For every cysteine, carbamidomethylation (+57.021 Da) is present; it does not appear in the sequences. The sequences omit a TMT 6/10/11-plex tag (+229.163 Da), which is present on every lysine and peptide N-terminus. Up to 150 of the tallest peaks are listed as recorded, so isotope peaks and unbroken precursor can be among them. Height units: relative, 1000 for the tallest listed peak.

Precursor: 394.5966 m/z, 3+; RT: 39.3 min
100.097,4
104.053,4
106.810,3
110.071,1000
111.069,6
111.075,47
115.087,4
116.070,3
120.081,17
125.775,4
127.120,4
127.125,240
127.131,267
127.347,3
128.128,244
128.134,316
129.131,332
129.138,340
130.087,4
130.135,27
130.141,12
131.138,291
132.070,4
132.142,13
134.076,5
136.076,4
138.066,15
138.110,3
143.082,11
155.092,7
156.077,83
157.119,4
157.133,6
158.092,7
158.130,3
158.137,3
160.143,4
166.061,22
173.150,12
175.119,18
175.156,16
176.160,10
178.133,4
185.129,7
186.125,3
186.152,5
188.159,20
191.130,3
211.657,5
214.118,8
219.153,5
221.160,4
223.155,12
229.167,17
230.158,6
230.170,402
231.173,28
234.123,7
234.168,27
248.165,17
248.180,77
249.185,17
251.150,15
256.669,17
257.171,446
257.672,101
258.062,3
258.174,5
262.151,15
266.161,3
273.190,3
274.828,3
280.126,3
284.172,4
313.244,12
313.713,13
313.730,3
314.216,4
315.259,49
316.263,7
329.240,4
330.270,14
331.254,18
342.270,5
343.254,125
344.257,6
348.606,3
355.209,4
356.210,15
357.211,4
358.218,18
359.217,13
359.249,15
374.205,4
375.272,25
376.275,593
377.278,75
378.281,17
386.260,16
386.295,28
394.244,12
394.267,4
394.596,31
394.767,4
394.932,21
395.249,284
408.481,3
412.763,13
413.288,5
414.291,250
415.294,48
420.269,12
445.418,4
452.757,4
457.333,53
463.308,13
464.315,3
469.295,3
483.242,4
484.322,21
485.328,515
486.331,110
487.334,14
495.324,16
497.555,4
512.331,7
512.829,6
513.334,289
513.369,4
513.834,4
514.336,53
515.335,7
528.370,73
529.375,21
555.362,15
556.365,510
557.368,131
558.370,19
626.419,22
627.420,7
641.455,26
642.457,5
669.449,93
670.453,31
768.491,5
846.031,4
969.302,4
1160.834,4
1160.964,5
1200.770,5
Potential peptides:
  LAAALHK (firm, 99%)
Modifications: only the fixed ones | Molecular formula: C49[13C]8H98N12[15N]2O12 | Theoretical neutral mass: 1180.7698 Da | Precursor error: -1.5 ppm | Organism: Oreochromis niloticus
Fragment annotation:
Imm-H 110.07
Imm-H 13C 111.08
internal-AA-CO 115.09
reporter ion 127.12
reporter ion 127.13
reporter ion 127.13
reporter ion 128.13
reporter ion 128.13
reporter ion 129.13
reporter ion 129.14
reporter ion 130.14
reporter ion 130.14
reporter ion 131.14
reporter ion 13C 132.14
internal-AA 143.08
internal-AL-CO 157.13
internal-AL 185.13
internal-AAA 214.12
internal-LH-CO 223.16
tag ion 230.17
tag ion 13C 231.17
internal-LH 251.15
y(2) 2+ 257.17
y(2) 2+ 13C 257.67
y(2) 2+ 13C2 258.17
y(3) 2+ 313.71
y(3) 2+ 13C 314.22
a(1) 315.26
a(1) 13C 316.26
b(1) 343.25
b(1) 13C 344.26
y(1)-NH3 359.25
y(1) 376.28
y(1) 13C 377.28
y(1) 13C2 378.28
a(2) 386.30
precursor 3+ 394.60
precursor 3+ 13C 394.93
b(2) 414.29
b(2) 13C 415.29
y(6) 2+ 420.27
a(3) 457.33
b(3) 485.33
b(3) 13C 486.33
b(3) 13C2 487.33
y(2)-H2O 495.32
y(2) 513.33
y(2) 13C 514.34
y(2) 13C2 515.34
a(4) 528.37
a(4) 13C 529.38
b(4) 556.37
b(4) 13C 557.37
b(4) 13C2 558.37
y(3) 626.42
y(3) 13C 627.42
a(5) 641.46
a(5) 13C 642.46
b(5) 669.45
b(5) 13C 670.45
y(5) 768.49

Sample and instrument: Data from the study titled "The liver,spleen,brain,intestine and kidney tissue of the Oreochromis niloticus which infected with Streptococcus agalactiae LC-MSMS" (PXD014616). Origin (species): Oreochromis niloticus niloticus. The sample: fraction: 10. Digestion enzyme: trypsin. The fragmentation method was HCD, and the measurements were made on Q Exactive.